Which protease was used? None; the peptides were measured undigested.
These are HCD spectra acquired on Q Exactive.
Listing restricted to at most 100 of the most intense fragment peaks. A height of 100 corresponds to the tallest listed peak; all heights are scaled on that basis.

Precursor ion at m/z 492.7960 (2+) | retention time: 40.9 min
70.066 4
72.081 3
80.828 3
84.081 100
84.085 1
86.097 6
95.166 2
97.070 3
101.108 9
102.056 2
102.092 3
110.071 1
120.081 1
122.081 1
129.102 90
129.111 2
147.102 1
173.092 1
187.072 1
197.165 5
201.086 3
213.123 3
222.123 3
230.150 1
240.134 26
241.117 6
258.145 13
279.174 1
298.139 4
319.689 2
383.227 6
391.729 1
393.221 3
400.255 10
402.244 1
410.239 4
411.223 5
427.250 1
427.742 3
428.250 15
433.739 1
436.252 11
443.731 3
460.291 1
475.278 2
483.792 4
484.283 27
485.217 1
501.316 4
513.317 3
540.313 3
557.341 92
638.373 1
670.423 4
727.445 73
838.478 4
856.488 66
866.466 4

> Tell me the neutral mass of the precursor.
983.577 Da, which is the difference m/z − 1.00728 multiplied by 2.

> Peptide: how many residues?
Length: 9 residues.

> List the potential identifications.
KEGLPTRAL 99%

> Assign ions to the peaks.
70.066 = immonium P; 84.081 = immonium K-NH3; 86.097 = immonium L/I; 101.108 = a1; 102.056 = immonium E; 187.072 = internal-EG; 230.150 = a2; 240.134 = b2-H2O; 241.117 = b2-NH3; 258.145 = b2; 279.174 = y5^2; 298.139 = b3-NH3; 391.729 = b7^2; 400.255 = a4; 410.239 = b4-H2O; 411.223 = b4-NH3; 427.250 = b8^2; 428.250 = b4; 460.291 = y4; 483.792 = p-H2O^2; 484.283 = p-NH3^2; 540.313 = y5-NH3; 557.341 = y5; 670.423 = y6; 727.445 = y7; 838.478 = y8-H2O; 856.488 = y8

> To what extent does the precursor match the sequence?
Calculation gives m/z 492.7955, hence an error of +1.1 ppm.

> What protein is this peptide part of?
Centromere protein F (CENPF, P49454), residues 9 to 17.